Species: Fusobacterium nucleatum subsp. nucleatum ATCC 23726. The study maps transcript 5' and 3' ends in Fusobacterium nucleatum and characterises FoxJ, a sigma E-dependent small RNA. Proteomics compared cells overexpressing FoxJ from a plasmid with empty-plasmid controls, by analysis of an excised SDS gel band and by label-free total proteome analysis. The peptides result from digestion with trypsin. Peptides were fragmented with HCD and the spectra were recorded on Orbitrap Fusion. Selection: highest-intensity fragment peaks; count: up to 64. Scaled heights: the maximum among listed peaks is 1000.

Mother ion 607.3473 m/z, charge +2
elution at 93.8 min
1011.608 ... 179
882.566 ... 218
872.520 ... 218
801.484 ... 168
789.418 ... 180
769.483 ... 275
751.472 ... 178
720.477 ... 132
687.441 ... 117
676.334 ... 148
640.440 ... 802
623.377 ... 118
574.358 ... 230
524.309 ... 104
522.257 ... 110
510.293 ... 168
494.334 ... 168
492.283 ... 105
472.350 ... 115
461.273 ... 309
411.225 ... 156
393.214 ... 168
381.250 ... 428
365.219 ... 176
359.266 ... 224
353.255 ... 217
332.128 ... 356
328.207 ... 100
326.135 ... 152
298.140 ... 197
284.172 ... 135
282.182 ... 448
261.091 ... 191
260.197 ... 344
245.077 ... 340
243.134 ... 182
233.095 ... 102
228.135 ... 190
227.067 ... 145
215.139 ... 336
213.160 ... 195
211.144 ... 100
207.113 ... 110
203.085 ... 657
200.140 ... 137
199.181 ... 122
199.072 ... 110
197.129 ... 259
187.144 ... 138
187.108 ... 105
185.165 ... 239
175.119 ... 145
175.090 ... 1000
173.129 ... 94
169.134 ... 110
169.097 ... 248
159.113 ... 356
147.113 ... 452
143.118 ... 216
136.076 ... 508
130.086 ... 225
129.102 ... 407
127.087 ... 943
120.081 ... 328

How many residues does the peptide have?
It has 11 residues.

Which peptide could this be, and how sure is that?
AMEIEPALVLK
Probability correct: 0.99

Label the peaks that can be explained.
ion	m/z
y1	147.113
y2	260.197
y3	359.266
y4	472.350
y6	640.440
y7	769.483
y8	882.566
y9	1011.608
b2	203.085
b3	332.128
y1-H2O	129.102
y1-NH3	130.086
y7-H2O	751.472
a2	175.090
internal PAL	282.182
internal EPA	298.140
internal PALV	381.250
internal IEPA	411.225
internal PALVL	494.334

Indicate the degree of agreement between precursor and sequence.
Error in ppm: +1.0 (calculated m/z 607.3467).